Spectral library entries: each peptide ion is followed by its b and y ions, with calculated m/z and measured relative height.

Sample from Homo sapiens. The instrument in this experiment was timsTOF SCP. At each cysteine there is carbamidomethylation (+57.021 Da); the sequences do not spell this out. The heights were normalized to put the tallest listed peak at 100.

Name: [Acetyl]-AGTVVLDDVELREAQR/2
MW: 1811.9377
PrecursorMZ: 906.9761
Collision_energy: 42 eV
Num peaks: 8
272.1241 100 b3
371.1925 74 b4
374.2146 55 y3
503.2572 32 y4
583.3450 65 b6
772.4424 39 y6
901.4850 12 y7
1115.5803 11 y9

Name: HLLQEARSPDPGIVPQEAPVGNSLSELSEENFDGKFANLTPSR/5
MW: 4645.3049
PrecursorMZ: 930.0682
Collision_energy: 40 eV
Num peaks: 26
251.1503 70 b2
359.2037 41 y3
364.2343 43 b3
460.2514 26 y4
492.2929 20 b4
573.3355 20 y5
574.2964 44 b10^2
621.3355 14 b5
651.3335 23 b12^2
687.3784 10 y6
707.8755 26 b13^2
757.4097 39 b14^2
758.4155 100 y7
848.4737 21 b7
862.9155 19 y15^2
869.9654 25 b16^2
905.4839 18 y8
906.4316 38 y16^2
934.4867 27 b17^2
935.5057 41 b8
970.0052 26 b18^2
1090.6003 26 y10
1147.5854 16 b10
1205.6273 8 y11
1256.6012 32 y23^2
1301.6597 25 b12

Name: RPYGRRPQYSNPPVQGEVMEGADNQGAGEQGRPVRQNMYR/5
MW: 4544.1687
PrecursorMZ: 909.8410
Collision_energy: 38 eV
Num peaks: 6
583.2657 12 y4
638.8382 62 y10^2
688.3525 60 b11^2
736.8789 71 b12^2
834.9395 41 b14^2
992.0008 100 b17^2

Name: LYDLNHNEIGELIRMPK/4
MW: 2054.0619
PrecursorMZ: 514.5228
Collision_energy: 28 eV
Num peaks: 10
244.1656 83 y2
392.1816 100 b3
472.2733 9 y8^2
531.3072 83 y4
593.3367 65 y10^2
644.3912 45 y5
757.4753 34 y6
775.9090 30 y13^2
886.5179 8 y7
943.5394 57 y8

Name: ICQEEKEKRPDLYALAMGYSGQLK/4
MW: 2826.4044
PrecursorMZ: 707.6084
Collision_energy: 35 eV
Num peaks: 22
260.1969 73 y2
348.1898 8 y6^2
388.2554 36 y3
445.2769 72 y4
531.2231 29 b4
532.3090 6 y5
534.2813 6 y10^2
695.3723 41 y6
707.3432 45 b11^2
707.8736 25 y13^2
752.3937 76 y7
763.8852 50 b12^2
765.3871 36 y14^2
788.3607 30 b6
845.4169 31 b13^2
880.9354 100 b14^2
883.4342 12 y8
937.4775 62 b15^2
954.4713 26 y9
972.9960 40 b16^2
1067.0270 12 b18^2
1084.5802 52 y19^2

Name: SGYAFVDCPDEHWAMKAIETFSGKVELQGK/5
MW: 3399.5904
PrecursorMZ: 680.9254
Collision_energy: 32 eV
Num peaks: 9
308.1241 69 b3
379.1612 81 b4
473.2718 99 y9^2
526.2296 100 b5
574.3195 63 y5
625.2980 57 b6
673.3879 95 y6
801.4829 58 y7
858.5043 48 y8

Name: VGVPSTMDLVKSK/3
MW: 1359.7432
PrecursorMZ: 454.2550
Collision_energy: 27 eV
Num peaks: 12
234.1448 63 y2
256.1656 57 b3
353.2183 34 b4
362.2398 100 y3
461.3082 39 y4
553.2997 43 y10^2
574.3923 36 y5
607.8261 76 b12^2
689.4192 45 y6
820.4597 49 y7
921.5074 20 y8
1008.5394 50 y9

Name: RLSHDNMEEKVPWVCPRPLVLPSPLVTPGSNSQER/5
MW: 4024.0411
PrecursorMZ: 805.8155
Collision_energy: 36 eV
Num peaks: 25
270.1924 77 b2
304.1616 49 y2
305.1588 82 b5^2
362.1803 61 b6^2
432.2201 37 y3
437.7043 84 y8^2
488.2281 44 y9^2
494.2834 9 b4
519.2521 100 y4
609.3104 61 b5
620.7906 61 b10^2
633.2951 47 y5
642.8307 42 y12^2
670.3248 86 b11^2
720.3271 42 y6
723.3533 75 b6
777.3486 24 y7
854.3937 24 b7
861.4250 54 b14^2
874.4013 74 y8
941.4404 55 b15^2
975.4490 22 y9
983.4363 36 b8
1074.5175 23 y10
1152.6101 39 y21^2

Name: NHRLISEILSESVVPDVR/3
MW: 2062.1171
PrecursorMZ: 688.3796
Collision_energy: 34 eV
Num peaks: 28
252.1091 69 b2
274.1874 92 y2
317.6928 71 b5^2
389.2143 68 y3
408.2102 48 b3
425.7301 86 b7^2
482.2722 88 b8^2
486.2671 100 y4
494.2589 75 y9^2
521.2943 49 b4
538.8142 87 b9^2
550.8010 59 y10^2
582.3302 42 b10^2
585.3355 33 y5
634.3784 50 b5
646.8515 86 b11^2
684.4039 93 y6
690.3675 19 b12^2
715.3803 36 y13^2
721.4104 62 b6
739.9017 40 b13^2
771.4359 46 y7
789.4359 67 b14^2
850.4530 69 b7
900.4785 48 y8
963.5370 50 b8
987.5106 38 y9
1076.6211 19 b9

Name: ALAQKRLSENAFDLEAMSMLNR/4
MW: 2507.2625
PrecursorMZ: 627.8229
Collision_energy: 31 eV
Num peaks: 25
256.1656 11 b3
267.1469 30 y4^2
289.1619 28 y2
376.1831 51 y6^2
402.2459 35 y3
499.2931 40 b9^2
533.2864 35 y4
556.3146 41 b10^2
591.8331 61 b11^2
620.3185 100 y5
665.3673 25 b12^2
668.4202 32 b6
722.8808 36 b13^2
751.3589 27 y6
756.3527 18 y13^2
779.4229 34 b14^2
781.5043 14 b7
820.8740 44 y14^2
822.3961 17 y7
843.9441 32 b15^2
868.5363 13 b8
879.4626 22 b16^2
944.9829 24 b17^2
951.4387 23 y8
997.5789 17 b9

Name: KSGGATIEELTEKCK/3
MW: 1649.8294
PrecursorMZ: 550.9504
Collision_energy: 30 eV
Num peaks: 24
307.1435 73 y2
330.1772 29 b4
333.1680 36 y5^2
372.6980 71 b8^2
389.7100 36 y6^2
401.2143 35 b5
435.2384 60 y3
437.2193 19 b9^2
454.2313 17 y7^2
502.2620 100 b6
564.2810 96 y4
615.3461 99 b7
625.8185 46 y10^2
661.3370 41 y11^2
665.3287 55 y5
689.8478 34 y12^2
718.3585 37 y13^2
744.3887 25 b8
761.8745 71 y14^2
778.4128 25 y6
873.4312 40 b9
907.4553 36 y7
1036.4979 48 y8
1149.5820 18 y9